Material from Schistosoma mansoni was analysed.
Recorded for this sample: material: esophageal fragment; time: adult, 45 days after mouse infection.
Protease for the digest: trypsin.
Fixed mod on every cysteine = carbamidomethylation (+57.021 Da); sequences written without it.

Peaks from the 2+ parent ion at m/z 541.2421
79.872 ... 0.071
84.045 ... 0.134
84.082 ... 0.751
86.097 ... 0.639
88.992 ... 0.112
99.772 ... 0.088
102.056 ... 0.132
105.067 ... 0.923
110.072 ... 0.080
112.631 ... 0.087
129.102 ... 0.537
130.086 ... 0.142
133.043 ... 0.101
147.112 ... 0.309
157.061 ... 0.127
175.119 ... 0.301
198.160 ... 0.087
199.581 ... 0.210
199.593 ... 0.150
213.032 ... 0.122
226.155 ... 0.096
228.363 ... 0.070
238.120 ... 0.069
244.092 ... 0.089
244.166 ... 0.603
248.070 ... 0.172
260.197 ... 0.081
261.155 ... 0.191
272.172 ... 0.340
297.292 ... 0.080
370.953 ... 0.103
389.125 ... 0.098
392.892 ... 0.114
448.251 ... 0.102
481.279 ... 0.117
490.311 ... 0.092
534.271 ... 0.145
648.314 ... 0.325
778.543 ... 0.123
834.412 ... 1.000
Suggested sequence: SCSVNNCLK (prob. 99%)
Modified residues: only the fixed ones
Calculated mass: 1080.4692 Da
Mass error: +0.4 ppm
Measured neutral mass: 1080.470 Da
Stretches of unproven order: S1-C2, S3-V4, N6-C7
Identified fragments: {"K-NH3 immonium": 84.08, "L/I immonium": 86.10, "y1-H2O": 129.10, "y1-NH3": 130.09, "C(cam) immonium": 133.04, "y1": 147.11, "b2": 248.07, "y2": 260.20, "int NNC": 389.13, "y4": 534.27, "y5": 648.31, "y7": 834.41}